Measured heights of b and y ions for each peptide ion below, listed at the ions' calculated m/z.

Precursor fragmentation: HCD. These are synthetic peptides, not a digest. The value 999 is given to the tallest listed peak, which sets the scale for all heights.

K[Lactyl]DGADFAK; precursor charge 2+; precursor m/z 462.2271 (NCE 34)
147.113 426 y_1+
218.150 425 y_2+
316.150 247 b_2+
365.218 423 y_3+
373.172 130 b_3+
444.209 38 b_4+
480.245 170 y_4+
551.282 77 y_5+
559.236 148 b_5+
608.304 897 y_6+
706.304 68 b_6+
723.331 999 y_7+
777.341 5 b_7+

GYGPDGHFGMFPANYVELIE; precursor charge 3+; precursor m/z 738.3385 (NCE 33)
148.060 999 y_1+
221.092 481 b_2+
261.145 430 y_2+
278.114 268 b_3+
667.785 305 b_13++
684.274 131 b_7+
724.806 283 b_14++
806.338 701 b_15++
862.411 400 y_15++
1019.404 239 b_10+
1047.536 138 y_9+
1166.472 710 b_11+
1334.562 192 b_13+

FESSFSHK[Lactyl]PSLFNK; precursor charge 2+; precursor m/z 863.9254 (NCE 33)
147.113 323 y_1+
261.156 693 y_2+
277.118 520 b_2+
364.150 83 b_3+
408.224 399 y_3+
521.308 60 y_4+
521.788 85 y_8++
565.304 80 y_9++
603.775 64 b_10++
682.354 64 y_11++
705.393 999 y_6+
790.391 97 y_13++
822.342 205 b_7+
905.509 313 y_7+
1022.458 840 b_8+
1042.568 237 y_8+
1129.600 243 y_9+
1206.543 173 b_10+
1276.668 93 y_10+
1319.627 255 b_11+
1363.700 129 y_11+
1450.733 267 y_12+
1466.695 138 b_12+
1580.738 72 b_13+

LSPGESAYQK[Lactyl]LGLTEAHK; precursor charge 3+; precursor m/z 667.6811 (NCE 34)
147.113 96 y_1+
201.123 205 b_2+
284.172 195 y_2+
293.153 26 y_5++
355.209 151 y_3+
378.206 58 y_7++
434.748 42 y_8++
484.240 91 b_5+
484.251 91 y_4+
534.806 48 y_9++
585.299 289 y_5+
680.367 26 y_11++
698.383 88 y_6+
755.405 999 y_7+
868.489 500 y_8+
900.960 143 y_16++
933.431 196 b_9+
944.476 28 y_17++
1068.605 254 y_9+
1196.663 60 y_10+
1359.727 83 y_11+
1517.785 33 b_14+
1517.796 33 y_13+

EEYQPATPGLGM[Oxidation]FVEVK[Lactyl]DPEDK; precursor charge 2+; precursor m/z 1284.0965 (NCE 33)
147.113 63 y_1+
259.092 429 b_2+
262.140 205 y_2+
422.156 108 b_3+
488.235 999 y_4+
550.214 107 b_4+
603.262 261 y_5+
803.378 266 y_6+
819.352 93 b_7+
874.924 351 y_15++
902.447 178 y_7+
925.448 34 y_16++
1009.493 82 y_18++
1031.489 203 y_8+
1130.558 114 y_9+
1277.626 122 y_10+
1481.683 83 y_12+
1594.767 30 y_13+
1748.841 328 y_15+

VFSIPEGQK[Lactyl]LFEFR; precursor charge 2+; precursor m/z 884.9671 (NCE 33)
175.119 141 y_1+
247.144 253 b_2+
322.187 111 y_2+
334.176 270 b_3+
451.230 36 y_3+
598.298 57 y_4+
613.314 9 y_9++
661.841 181 y_10++
711.382 67 y_5+
835.433 45 y_13++
911.499 58 y_6+
1039.557 22 y_7+
1096.579 209 y_8+
1225.621 86 y_9+
1322.674 999 y_10+
1435.758 23 y_11+
1522.790 63 y_12+